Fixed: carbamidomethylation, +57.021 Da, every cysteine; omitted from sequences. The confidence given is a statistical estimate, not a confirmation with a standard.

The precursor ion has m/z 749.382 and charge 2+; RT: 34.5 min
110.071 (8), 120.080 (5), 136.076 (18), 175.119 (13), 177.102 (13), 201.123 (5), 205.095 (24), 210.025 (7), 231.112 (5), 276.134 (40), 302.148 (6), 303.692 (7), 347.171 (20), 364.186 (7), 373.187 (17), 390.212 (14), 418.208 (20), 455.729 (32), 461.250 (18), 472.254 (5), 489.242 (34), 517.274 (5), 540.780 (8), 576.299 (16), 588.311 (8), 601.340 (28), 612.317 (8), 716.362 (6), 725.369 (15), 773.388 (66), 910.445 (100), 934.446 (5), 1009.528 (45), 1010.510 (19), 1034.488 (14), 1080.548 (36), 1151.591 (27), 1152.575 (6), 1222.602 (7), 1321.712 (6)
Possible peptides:
  GFAAAAVHGDLGQGAR [0.99]
Elemental formula: C64H100N22O20 | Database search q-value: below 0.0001 | Protein: RNA helicase (RAM_05630, A0A9R0NS15) | Position in protein: 339-354 | Observed mass: 1496.749 Da | Order not fixed by the main ion series: G1-F2, G12-A15
Assignments: 110.071 (immonium H), 120.080 (immonium F), 175.119 (y(1)), 177.102 (a(2)), 205.095 (b(2)), 276.134 (b(3)), 347.171 (b(4)), 390.212 (a(5)), 418.208 (b(5)), 455.729 (y(9)++), 461.250 (a(6)), 489.242 (b(6)), 540.780 (y(11)++), 576.299 (y(12)++), 588.311 (b(7)), 601.340 (y(6)), 716.362 (y(7)), 725.369 (b(8)), 773.388 (y(8)), 910.445 (y(9)), 1009.528 (y(10)), 1010.510 (b(11)), 1080.548 (y(11)), 1151.591 (y(12))

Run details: The sample was taken from Amycolatopsis mediterranei S699. Experimental condition: material: cells. The protease here was trypsin. MS/MS acquired on Q Exactive.